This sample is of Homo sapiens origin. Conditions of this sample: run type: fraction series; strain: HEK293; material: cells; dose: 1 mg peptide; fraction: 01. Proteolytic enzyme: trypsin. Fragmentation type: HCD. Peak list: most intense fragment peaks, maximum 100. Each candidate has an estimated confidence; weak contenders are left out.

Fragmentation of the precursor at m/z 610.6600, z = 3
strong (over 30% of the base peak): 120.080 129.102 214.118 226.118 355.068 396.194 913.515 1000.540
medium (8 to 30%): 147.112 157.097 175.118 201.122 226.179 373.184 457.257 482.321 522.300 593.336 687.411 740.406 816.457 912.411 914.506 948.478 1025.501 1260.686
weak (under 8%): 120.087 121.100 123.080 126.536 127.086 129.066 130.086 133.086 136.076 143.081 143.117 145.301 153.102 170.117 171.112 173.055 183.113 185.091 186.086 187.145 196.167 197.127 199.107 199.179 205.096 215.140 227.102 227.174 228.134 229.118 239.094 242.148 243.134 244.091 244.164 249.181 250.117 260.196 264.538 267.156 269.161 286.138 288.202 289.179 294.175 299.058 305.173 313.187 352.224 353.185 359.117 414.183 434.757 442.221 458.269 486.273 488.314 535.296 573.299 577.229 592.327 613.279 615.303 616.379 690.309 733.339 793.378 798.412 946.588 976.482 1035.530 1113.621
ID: [Carbamyl]-LGMPQFLSPEAQSLLR
Match probability: 0.90
Competing matches: none
PTMs: carbamylation on the N-terminus; Precursor error: +4.2 ppm; Taxon: Homo sapiens; Precursor neutral mass: 1828.958 Da; Order not fixed by the main ion series: M3-Q5, S13-L14
Fragment ions: imm. F at 120.080 | b2 at 214.118 | y9 at 1000.540 | y8 at 913.515 | a1 at 129.102 | internal-PQF at 373.184 | y1 at 175.118 | y6 at 687.411 | b1 at 157.097 | y8^2 at 457.257 | y11 at 1260.686 | y7 at 816.457 | y4 at 488.314 | y5 at 616.379 | y10 at 1113.621 | internal-PQFLS at 573.299 | y2 at 288.202